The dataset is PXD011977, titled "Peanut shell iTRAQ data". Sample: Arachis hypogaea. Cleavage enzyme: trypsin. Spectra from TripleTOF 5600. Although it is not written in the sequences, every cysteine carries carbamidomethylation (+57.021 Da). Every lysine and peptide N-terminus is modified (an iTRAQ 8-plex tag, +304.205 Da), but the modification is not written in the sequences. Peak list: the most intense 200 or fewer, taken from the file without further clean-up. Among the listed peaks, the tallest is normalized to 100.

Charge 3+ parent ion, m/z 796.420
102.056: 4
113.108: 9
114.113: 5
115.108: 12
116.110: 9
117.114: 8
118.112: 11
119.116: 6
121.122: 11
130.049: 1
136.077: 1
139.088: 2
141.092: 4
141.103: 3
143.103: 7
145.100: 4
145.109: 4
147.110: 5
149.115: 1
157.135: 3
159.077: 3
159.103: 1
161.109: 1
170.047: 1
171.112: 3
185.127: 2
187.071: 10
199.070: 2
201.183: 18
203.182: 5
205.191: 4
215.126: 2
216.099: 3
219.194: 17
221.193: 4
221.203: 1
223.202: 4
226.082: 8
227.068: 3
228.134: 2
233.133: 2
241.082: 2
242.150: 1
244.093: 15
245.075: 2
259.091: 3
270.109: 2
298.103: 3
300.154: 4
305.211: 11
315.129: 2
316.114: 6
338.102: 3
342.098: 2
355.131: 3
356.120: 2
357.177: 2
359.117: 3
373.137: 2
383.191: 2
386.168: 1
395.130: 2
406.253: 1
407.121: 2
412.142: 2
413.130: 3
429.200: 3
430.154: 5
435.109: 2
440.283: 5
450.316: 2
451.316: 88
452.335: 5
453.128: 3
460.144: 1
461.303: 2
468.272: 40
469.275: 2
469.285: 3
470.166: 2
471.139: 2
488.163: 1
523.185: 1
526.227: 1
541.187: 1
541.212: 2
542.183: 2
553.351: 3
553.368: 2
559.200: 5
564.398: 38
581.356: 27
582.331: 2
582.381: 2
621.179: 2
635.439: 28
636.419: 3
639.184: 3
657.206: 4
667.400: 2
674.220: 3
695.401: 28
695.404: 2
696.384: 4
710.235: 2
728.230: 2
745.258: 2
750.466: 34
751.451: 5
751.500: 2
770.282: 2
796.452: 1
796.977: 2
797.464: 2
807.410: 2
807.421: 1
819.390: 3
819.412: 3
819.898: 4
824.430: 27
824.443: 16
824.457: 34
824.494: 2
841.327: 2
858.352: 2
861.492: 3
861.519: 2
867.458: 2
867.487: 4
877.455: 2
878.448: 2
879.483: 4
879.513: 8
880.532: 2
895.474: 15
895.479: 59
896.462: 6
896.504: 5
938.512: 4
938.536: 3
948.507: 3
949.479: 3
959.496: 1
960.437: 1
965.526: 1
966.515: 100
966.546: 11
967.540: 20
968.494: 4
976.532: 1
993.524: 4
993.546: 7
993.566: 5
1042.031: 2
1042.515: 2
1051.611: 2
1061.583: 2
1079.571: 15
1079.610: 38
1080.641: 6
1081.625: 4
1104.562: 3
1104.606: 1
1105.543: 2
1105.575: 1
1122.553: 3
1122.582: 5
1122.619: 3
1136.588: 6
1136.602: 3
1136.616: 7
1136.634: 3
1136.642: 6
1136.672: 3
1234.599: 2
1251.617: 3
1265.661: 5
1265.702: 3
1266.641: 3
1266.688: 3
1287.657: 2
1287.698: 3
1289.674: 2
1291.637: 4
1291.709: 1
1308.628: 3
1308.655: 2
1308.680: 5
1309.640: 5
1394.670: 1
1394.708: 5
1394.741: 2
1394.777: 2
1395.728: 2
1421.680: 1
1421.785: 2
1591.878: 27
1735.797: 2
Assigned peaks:
m/z 451.316: y1
m/z 564.398: y2
m/z 635.439: y3
m/z 750.466: y4
m/z 879.513: y5
m/z 993.546: y6
m/z 1122.582: y7
m/z 1251.617: y8
m/z 1308.680: y9
m/z 468.272: b1
m/z 581.356: b2
m/z 695.401: b3
m/z 824.443: b4
m/z 895.479: b5
m/z 966.515: b6
m/z 1079.610: b7
m/z 1136.616: b8
m/z 1265.661: b9
m/z 1394.708: b10
m/z 861.492: y5-H2O
m/z 976.532: y6-NH3
m/z 1104.562: y7-H2O
m/z 1105.543: y7-NH3
m/z 1234.599: y8-NH3
m/z 1291.637: y9-NH3
m/z 807.410: b4-NH3
m/z 877.455: b5-H2O
m/z 948.507: b6-H2O
m/z 949.479: b6-NH3
m/z 1061.583: b7-H2O
m/z 1735.797: b13-NH3
m/z 440.283: a1
m/z 553.368: a2
m/z 667.400: a3
m/z 796.452: a4
m/z 867.487: a5
m/z 1051.611: a7
m/z 159.077: internal GE-CO
m/z 171.112: internal LG
m/z 185.127: internal AL
m/z 187.071: internal GE
m/z 226.082: internal NE-H2O
m/z 228.134: internal LN
m/z 241.082: internal EE-H2O
m/z 242.150: internal ALG
m/z 244.093: internal NE
m/z 245.075: internal ED
m/z 259.091: internal EE
m/z 298.103: internal GEE-H2O
m/z 300.154: internal LGE
m/z 315.129: internal NEA
m/z 316.114: internal GEE
m/z 357.177: internal LNE
m/z 359.117: internal NED
m/z 373.137: internal EEN
m/z 386.168: internal NEAA
m/z 430.154: internal GEEN
m/z 488.163: internal ENED
m/z 102.056: E immonium
m/z 136.077: Y immonium
m/z 305.211: intact tag
m/z 113.108: tag reporter
m/z 114.113: tag reporter
m/z 115.108: tag reporter
m/z 116.110: tag reporter
m/z 117.114: tag reporter
m/z 118.112: tag reporter
m/z 119.116: tag reporter
m/z 121.122: tag reporter
m/z 469.275: b1 13C
m/z 1105.575: y7-H2O 13C
Putative IDs:
* YLNEAALGEENEDAIK (99%)
Calculated mass: 2386.2477 Da | Intensity explained: 60% | Bonds covered: 15 of 15 | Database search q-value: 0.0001 | Measured neutral mass: 2386.238 Da